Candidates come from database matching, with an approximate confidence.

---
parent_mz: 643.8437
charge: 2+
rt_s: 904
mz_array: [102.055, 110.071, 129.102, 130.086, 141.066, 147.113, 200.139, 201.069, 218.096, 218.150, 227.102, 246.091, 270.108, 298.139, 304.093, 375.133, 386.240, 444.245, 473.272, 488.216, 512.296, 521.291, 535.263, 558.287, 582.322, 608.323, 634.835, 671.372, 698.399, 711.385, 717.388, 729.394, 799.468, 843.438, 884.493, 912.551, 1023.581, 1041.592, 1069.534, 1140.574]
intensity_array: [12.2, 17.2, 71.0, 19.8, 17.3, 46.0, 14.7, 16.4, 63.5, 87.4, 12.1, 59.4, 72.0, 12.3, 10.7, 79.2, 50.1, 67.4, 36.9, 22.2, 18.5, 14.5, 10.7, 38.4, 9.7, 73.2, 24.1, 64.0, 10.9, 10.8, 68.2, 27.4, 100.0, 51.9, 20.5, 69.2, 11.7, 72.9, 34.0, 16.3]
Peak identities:
147.113: y1 +K
218.150: y2 +A
444.245: y4 +PE
558.287: y5 +N
671.372: y6 +L
799.468: y7 +K
912.551: y8 +I
1041.592: y9 +E
608.323: y10++ +C(+71.04)
246.091: b2 +AC(+71.04)
375.133: b3 +E
488.216: b4 +I
729.394: b6 +KL
843.438: b7 +N
1069.534: b9 +PE
1140.574: b10 +A
129.102: y1-H2O
130.086: y1-NH3
200.139: y2-H2O
1023.581: y9-H2O
512.296: y9-H2O++
711.385: b6-H2O
218.096: a2
634.835: parent-H2O++
227.102: internal PE
298.139: internal PEA
304.093: internal C(+71.04)E
102.055: imm. E
Peptide candidates:
- AC(+71.04)EIKLNPEAK: 0.90
PTMs: propionamide on C2
Chemical formula: C55H95N15O18S
Mass error: +2.2 ppm
Explained intensity: 78%
Cleavages seen: 9 of 10
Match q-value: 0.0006
Organism: Akkermansia muciniphila
Neutral mass: 1285.673 Da
Order not fixed by the main ion series: P8-E9

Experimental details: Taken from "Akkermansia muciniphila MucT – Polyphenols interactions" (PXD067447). The biological material was derived from Akkermansia muciniphila ATCC BAA-835. Conditions of this sample: strain: MucT (ATCC BAA-835); material: cells; medium: basal medium; treatment: vehicle control; time: 21 h. Digestion of the proteins employed trypsin. The mass spectrometer used was Orbitrap Exploris 480, with HCD as the fragmentation method.